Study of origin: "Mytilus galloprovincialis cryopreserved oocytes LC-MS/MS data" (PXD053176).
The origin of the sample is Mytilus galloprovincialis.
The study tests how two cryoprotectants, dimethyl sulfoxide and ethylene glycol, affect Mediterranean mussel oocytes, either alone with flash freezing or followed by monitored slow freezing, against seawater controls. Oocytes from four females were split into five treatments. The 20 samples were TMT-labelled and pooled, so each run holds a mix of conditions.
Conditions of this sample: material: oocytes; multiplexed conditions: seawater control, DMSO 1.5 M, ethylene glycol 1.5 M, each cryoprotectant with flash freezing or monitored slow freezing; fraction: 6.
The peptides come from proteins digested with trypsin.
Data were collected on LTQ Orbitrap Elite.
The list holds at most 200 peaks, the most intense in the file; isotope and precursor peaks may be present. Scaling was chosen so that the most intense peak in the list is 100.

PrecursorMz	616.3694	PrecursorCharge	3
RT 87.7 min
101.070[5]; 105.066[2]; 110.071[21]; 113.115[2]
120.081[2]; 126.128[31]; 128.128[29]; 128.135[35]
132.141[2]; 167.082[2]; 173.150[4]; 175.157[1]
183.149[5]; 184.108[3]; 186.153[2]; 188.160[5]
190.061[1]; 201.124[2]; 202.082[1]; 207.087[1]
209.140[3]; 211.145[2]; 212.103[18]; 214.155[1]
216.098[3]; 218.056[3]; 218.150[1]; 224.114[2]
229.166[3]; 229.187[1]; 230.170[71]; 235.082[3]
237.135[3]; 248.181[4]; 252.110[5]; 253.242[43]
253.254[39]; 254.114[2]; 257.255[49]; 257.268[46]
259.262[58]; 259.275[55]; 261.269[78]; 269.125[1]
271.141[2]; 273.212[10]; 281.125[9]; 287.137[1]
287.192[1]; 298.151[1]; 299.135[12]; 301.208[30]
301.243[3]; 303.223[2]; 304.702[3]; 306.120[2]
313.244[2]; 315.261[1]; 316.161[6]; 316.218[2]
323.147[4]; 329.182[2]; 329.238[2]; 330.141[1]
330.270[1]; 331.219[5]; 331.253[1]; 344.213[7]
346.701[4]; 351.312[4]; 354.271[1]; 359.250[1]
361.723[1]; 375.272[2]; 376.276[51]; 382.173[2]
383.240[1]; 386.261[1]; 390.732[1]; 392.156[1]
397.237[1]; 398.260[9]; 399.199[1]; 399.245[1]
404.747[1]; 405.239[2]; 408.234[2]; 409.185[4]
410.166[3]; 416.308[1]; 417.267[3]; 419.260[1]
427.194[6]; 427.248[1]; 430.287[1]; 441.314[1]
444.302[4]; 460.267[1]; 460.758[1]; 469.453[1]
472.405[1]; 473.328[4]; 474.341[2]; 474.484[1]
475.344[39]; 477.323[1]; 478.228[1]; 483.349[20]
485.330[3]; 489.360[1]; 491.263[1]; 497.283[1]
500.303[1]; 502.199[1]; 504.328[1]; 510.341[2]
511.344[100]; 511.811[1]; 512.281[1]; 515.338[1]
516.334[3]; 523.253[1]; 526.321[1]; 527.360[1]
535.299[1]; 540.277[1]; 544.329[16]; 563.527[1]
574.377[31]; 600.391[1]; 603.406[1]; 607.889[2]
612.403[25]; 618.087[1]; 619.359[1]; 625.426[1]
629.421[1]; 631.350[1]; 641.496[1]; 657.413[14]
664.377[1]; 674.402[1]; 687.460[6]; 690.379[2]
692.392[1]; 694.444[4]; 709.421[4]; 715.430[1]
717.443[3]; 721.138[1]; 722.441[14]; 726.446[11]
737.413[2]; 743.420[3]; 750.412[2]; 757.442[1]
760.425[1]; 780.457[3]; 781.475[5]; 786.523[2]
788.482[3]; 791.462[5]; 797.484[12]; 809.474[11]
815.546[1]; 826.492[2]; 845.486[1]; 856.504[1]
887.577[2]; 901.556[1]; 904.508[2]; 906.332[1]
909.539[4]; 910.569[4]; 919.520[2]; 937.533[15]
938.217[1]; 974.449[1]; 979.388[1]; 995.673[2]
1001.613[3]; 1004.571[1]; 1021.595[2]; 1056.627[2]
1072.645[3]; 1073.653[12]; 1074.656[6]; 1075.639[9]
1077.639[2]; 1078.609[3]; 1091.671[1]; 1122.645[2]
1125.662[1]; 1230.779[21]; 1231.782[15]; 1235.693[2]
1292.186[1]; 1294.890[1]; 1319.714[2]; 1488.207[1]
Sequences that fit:
- [TMT6plex]-APLPNSQLANHVK[TMT6plex] (very strong, 99%)
Backbone bonds with an ion: 11 of 12
Source protein: Metaxin (MGAL_10B080881, A0A8B6C5T7)
Measured neutral mass: 1846.086 Da
Residues whose order the peaks leave open: P4-N5
Explained peaks: immonium Q = 101.070, immonium H = 110.071, reporter = 126.128, reporter = 128.128, reporter = 128.135, tag ion = 230.170, a1+ = 273.212, PNS-H2O internal = 281.125, PNS internal = 299.135, b1+ = 301.208, ANH internal = 323.147, SQL internal = 329.182, NSQ internal = 330.141, y1-NH3+ = 359.250, y1+ = 376.276, y5-NH3++ = 390.732, b2+ = 398.260, y5++ = 399.245, PNSQ internal = 427.194, y2+ = 475.344, a3+ = 483.349, b3+ = 511.344, PNSQL internal = 540.277, y3+ = 612.403, a5+ = 694.444, y4-NH3+ = 709.421, b5+ = 722.441, y4+ = 726.446, y5-NH3+ = 780.457, a6+ = 781.475, b6-H2O+ = 791.462, y5+ = 797.484, b6+ = 809.474, a7+ = 909.539, y6+ = 910.569, b7-H2O+ = 919.520, b7+ = 937.533, y7-NH3+ = 1021.595, y8+ = 1125.662, b10+ = 1235.693